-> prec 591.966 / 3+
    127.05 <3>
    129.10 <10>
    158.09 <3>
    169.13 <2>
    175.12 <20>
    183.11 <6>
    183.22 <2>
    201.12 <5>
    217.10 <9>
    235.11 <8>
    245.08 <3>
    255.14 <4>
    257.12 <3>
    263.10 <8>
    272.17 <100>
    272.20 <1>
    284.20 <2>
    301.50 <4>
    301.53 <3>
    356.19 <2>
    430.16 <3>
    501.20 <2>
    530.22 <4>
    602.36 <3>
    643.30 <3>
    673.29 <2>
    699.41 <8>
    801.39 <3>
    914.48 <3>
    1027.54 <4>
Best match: FDENAAVILKNDGDPR - strong, 90%
Elemental formula: C76H120N22O27; Explained intensity: 72%; Cleavages seen: 7 of 15; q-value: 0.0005; From protein: Large ribosomal subunit protein uL14 (rplN, A0ABY6IA51); Location: 79-94; Species: Streptomyces peucetius; Order not shown by the fragments: F1-D2, E3-V7, N11-D14
Fragment ions: 175.12 -> y1; 272.17 -> y2; 673.29 -> y6; 801.39 -> y7; 914.48 -> y8; 1027.54 -> y9; 263.10 -> b2; 158.09 -> y1-NH3; 255.14 -> y2-NH3; 235.11 -> a2; 245.08 -> internal-DE; 257.12 -> internal-NAA; 284.20 -> internal-AVI; 356.19 -> internal-NAAV; 430.16 -> internal-DENA

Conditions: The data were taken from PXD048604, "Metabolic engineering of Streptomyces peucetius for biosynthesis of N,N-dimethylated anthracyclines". Derived from Streptomyces peucetius subsp. caesius. Proteins were cut into peptides with trypsin. How were the spectra acquired? On Q Exactive HF, using HCD.